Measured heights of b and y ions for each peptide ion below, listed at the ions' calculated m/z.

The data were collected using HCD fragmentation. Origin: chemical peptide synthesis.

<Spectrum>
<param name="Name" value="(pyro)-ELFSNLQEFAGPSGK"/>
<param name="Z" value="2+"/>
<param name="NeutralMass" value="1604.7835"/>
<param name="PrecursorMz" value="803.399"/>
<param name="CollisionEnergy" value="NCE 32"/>
<productMz>147.113 204.134 225.123 291.166 372.192 388.219 445.241 459.224 516.278 573.267 663.346 686.351 792.389 814.409 920.447 943.452 1033.531 1147.574 1218.579 1234.606</productMz>
<height>8.0 19.0 4.0 9.0 56.0 50.0 100.0 14.0 57.0 20.0 49.0 58.0 54.0 2.0 52.0 9.0 29.0 14.0 2.0 10.0</height>
<annotation>"y1" "y2" "b2" "y3" "b3" "y4" "y5" "b4" "y6" "b5" "y7" "b6" "y8" "b7" "y9" "b8" "y10" "y11" "b11" "y12"</annotation>
</Spectrum>

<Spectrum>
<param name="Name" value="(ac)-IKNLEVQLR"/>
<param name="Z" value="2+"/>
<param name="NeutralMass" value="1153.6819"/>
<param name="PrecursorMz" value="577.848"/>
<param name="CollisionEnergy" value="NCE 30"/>
<productMz>175.119 284.197 288.203 398.240 416.262 500.301 511.324 515.330 640.366 644.373 757.457 871.500 999.595</productMz>
<height>8.0 8.0 5.0 9.0 9.0 100.0 5.0 17.0 1.0 26.0 23.0 48.0 5.0</height>
<annotation>"y1" "b2" "y2" "b3" "y3" "y8²⁺" "b4" "y4" "b5" "y5" "y6" "y7" "y8"</annotation>
</Spectrum>

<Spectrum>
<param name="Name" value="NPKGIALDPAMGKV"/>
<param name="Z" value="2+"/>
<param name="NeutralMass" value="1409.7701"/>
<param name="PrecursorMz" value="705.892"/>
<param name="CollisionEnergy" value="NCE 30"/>
<productMz>212.103 246.181 303.203 340.198 397.219 434.243 453.756 489.274 505.280 510.303 581.341 600.344 602.333 648.871 694.425 717.360 809.452 830.444 901.481 977.541 1014.565 1071.587 1108.582 1165.603 1199.682</productMz>
<height>7.7 12.3 20.0 12.3 9.2 13.8 4.6 7.7 3.1 12.3 10.8 41.5 100.0 29.2 7.7 10.8 46.1 9.2 20.0 13.8 9.2 41.5 12.3 9.2 6.2</height>
<annotation>"b2" "y2" "y3" "b3" "b4" "y4" "b9²⁺" "b10²⁺" "y5" "b5" "b6" "y12²⁺" "y6" "y13²⁺" "b7" "y7" "b8" "y8" "y9" "b10" "y10" "y11" "b11" "b12" "y12"</annotation>
</Spectrum>

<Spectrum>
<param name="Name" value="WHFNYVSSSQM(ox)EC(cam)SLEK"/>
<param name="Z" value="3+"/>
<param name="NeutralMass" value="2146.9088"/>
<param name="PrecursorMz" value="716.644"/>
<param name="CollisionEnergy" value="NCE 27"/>
<productMz>147.113 276.155 324.146 374.664 389.239 424.198 456.694 467.714 471.214 476.271 520.723 564.239 585.257 607.755 618.775 636.302 651.271 692.293 700.805 748.320 756.814 765.345 847.389 912.380 934.421 1001.409 1021.453 1040.439 1108.485 1127.471 1214.503 1236.543 1301.535 1512.621</productMz>
<height>20.0 18.0 26.0 6.0 11.0 12.0 15.0 19.0 11.0 20.0 18.0 23.0 18.0 14.0 4.0 33.0 12.0 10.0 3.0 100.0 3.0 57.0 58.0 81.0 28.0 2.0 11.0 29.0 6.0 21.0 17.0 5.0 42.0 2.0</height>
<annotation>"y1" "y2" "b2" "b5²⁺" "y3" "b6²⁺" "y7²⁺" "b7²⁺" "b3" "y4" "y8²⁺" "y9²⁺" "b4" "y10²⁺" "b10²⁺" "y5" "y11²⁺" "b11²⁺" "y12²⁺" "b5" "b12²⁺" "y6" "b6" "y7" "b7" "b16²⁺" "b8" "y8" "b9" "y9" "y10" "b10" "y11" "b12"</annotation>
</Spectrum>

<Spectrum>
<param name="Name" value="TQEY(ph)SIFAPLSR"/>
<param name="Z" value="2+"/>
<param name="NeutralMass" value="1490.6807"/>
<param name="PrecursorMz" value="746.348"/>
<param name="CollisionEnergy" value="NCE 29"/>
<productMz>175.119 230.114 262.151 359.156 472.288 543.325 602.186 631.794 690.393 695.824 802.302 803.477 890.509 1133.539 1262.582</productMz>
<height>16.0 50.0 3.0 13.0 100.0 72.0 18.0 5.0 98.0 6.0 10.0 23.0 49.0 43.0 61.0</height>
<annotation>"y1" "b2" "y2" "b3" "y4" "y5" "b4" "y10²⁺" "y6" "y11²⁺" "b6" "y7" "y8" "y9" "y10"</annotation>
</Spectrum>

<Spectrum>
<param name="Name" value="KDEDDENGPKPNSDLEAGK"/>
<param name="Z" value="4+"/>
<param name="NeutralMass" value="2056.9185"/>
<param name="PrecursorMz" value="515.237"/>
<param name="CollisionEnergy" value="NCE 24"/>
<productMz>147.113 202.611 204.134 244.129 259.153 275.171 302.116 316.666 360.182 366.638 373.172 385.872 404.214 423.659 442.893 452.170 465.730 476.208 488.199 517.298 529.777 564.744 578.304 603.226 606.815 613.270 632.325 663.836 670.292 713.808 719.357 732.268 771.321 827.863 846.311 903.333 930.453</productMz>
<height>8.0 3.0 16.0 4.0 15.0 55.0 2.0 4.0 5.0 6.0 5.0 10.0 88.0 9.0 4.0 21.0 3.0 3.0 16.0 72.0 4.0 4.0 42.0 67.0 85.0 6.0 26.0 71.0 26.0 13.0 9.0 51.0 100.0 8.0 5.0 5.0 17.0</height>
<annotation>"y1" "y4²⁺" "y2" "b2" "y5²⁺" "y3" "b5²⁺" "y6²⁺" "y7²⁺" "b6²⁺" "b3" "y11³⁺" "y4" "b7²⁺" "y13³⁺" "b8²⁺" "y9²⁺" "b13³⁺" "b4" "y5" "y10²⁺" "b10²⁺" "y11²⁺" "b5" "y12²⁺" "b11²⁺" "y6" "y13²⁺" "b12²⁺" "b13²⁺" "y7" "b6" "b14²⁺" "b15²⁺" "b7" "b8" "y9"</annotation>
</Spectrum>

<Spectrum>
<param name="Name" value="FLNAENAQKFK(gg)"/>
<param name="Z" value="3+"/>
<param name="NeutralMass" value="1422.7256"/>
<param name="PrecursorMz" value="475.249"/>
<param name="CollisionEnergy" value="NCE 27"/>
<productMz>261.156 332.692 368.211 375.203 408.224 425.233 446.240 489.754 525.272 536.319 575.282 582.294 638.836 664.378 689.325 735.415 760.362 849.458 888.421 978.500 1016.516 1049.537</productMz>
<height>100.0 2.0 6.0 22.0 37.0 5.0 13.0 6.0 55.0 39.0 11.0 31.0 9.0 28.0 12.0 27.0 3.0 30.0 1.0 16.0 2.0 10.0</height>
<annotation>"y1" "y4²⁺" "y5²⁺" "b3" "y2" "y6²⁺" "b4" "y7²⁺" "y8²⁺" "y3" "b5" "y9²⁺" "y10²⁺" "y4" "b6" "y5" "b7" "y6" "b8" "y7" "b9" "y8"</annotation>
</Spectrum>

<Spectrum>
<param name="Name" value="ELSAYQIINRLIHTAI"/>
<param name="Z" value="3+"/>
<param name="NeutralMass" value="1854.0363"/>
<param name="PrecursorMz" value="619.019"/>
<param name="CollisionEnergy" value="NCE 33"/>
<productMz>132.102 203.139 243.134 304.187 330.166 441.246 469.283 525.825 554.330 582.367 646.396 667.414 727.928 763.446 806.962 937.558 1050.642 1163.726 1291.784</productMz>
<height>33.3 22.2 36.7 14.4 6.7 91.1 15.6 36.7 13.3 57.8 82.2 8.9 100.0 31.1 71.1 34.4 51.1 25.6 8.9</height>
<annotation>"y1" "y2" "b2" "y3" "b3" "y4" "y8²⁺" "y9²⁺" "y5" "y10²⁺" "y11²⁺" "y6" "y12²⁺" "y13²⁺" "y14²⁺" "y8" "y9" "y10" "y11"</annotation>
</Spectrum>

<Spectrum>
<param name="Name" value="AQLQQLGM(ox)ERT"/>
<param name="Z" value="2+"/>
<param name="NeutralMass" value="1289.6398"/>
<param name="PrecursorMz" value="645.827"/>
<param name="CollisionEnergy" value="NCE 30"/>
<productMz>120.066 200.103 313.187 441.246 546.279 586.298 609.266 682.388 722.350 850.409 978.467 1091.551</productMz>
<height>16.0 100.0 36.0 9.0 17.0 13.0 68.0 10.0 51.0 60.0 39.0 49.0</height>
<annotation>"y1" "b2" "b3" "b4" "y9²⁺" "b10²⁺" "y5" "b6" "y6" "y7" "y8" "y9"</annotation>
</Spectrum>

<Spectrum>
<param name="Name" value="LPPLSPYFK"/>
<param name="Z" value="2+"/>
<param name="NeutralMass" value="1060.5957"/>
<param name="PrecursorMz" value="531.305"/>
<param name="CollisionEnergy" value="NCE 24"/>
<productMz>147.113 211.144 308.197 426.237 474.763 554.297 641.329 754.413 851.466 948.519</productMz>
<height>1.0 34.0 1.0 13.0 100.0 4.0 5.0 3.0 100.0 4.0</height>
<annotation>"y1" "b2" "b3" "y7²⁺" "y8²⁺" "y4" "y5" "y6" "y7" "y8"</annotation>
</Spectrum>

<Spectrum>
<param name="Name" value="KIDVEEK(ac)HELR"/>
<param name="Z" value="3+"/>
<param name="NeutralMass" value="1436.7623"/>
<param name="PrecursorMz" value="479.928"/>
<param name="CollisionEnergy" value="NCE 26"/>
<productMz>175.119 242.186 277.656 288.203 357.213 362.709 417.246 427.230 456.282 491.751 511.269 541.285 554.305 575.791 585.324 598.799 632.333 655.341 714.367 724.410 853.453 884.472 982.495 1081.564 1196.591</productMz>
<height>6.0 2.0 9.0 15.0 3.0 23.0 17.0 6.0 1.0 13.0 5.0 25.0 26.0 8.0 3.0 100.0 1.0 82.0 7.0 7.0 8.0 4.0 9.0 3.0 1.0</height>
<annotation>"y1" "b2" "y4²⁺" "y2" "b3" "y5²⁺" "y3" "y6²⁺" "b4" "y7²⁺" "b8²⁺" "y8²⁺" "y4" "b9²⁺" "b5" "y9²⁺" "b10²⁺" "y10²⁺" "b6" "y5" "y6" "b7" "y7" "y8" "y9"</annotation>
</Spectrum>

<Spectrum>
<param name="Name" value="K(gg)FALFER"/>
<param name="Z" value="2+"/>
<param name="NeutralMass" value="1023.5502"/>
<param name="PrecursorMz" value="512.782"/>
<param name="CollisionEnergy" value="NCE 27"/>
<productMz>175.119 304.162 390.214 451.230 461.251 564.314 574.335 635.351 721.403 782.420 850.446</productMz>
<height>12.0 9.0 18.0 26.0 17.0 31.0 9.0 100.0 4.0 34.0 3.0</height>
<annotation>"y1" "y2" "b2" "y3" "b3" "y4" "b4" "y5" "b5" "y6" "b6"</annotation>
</Spectrum>

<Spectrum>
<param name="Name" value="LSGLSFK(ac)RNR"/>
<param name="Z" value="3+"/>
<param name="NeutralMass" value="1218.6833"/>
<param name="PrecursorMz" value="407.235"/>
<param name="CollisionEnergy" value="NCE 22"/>
<productMz>201.123 381.722 425.238 481.780 510.291 553.807</productMz>
<height>6.0 1.0 6.0 2.0 57.0 100.0</height>
<annotation>"b2" "y5²⁺" "y6²⁺" "y7²⁺" "y8²⁺" "y9²⁺"</annotation>
</Spectrum>